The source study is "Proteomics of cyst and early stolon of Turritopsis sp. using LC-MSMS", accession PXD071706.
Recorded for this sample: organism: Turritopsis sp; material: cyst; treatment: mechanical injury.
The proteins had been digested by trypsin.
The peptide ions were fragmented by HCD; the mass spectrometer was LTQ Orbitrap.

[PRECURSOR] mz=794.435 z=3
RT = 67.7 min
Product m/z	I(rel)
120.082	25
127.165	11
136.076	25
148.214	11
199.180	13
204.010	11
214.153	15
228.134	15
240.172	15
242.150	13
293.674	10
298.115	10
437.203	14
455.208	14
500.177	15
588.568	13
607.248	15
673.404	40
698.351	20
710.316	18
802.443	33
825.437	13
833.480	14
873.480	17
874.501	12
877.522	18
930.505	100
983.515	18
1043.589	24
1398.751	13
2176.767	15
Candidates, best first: {"QLTEMLPGILNQLGAEGLTNLR": 0.90}
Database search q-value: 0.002; Precursor neutral mass: 2380.283 Da; Residues whose order the peaks leave open: Q1-L2, T3-L6, P7-I9, L10-Q12, G17-R22
What each peak is: a2 214.153 | LN internal 228.134 | b2 242.150 | b4-NH3 455.208 | y6 673.404 | b6-H2O 698.351 | y7 802.443 | y16++ 833.480 | y8 873.480 | y9 930.505 | b9 983.515 | y10 1043.589 | y13 1398.751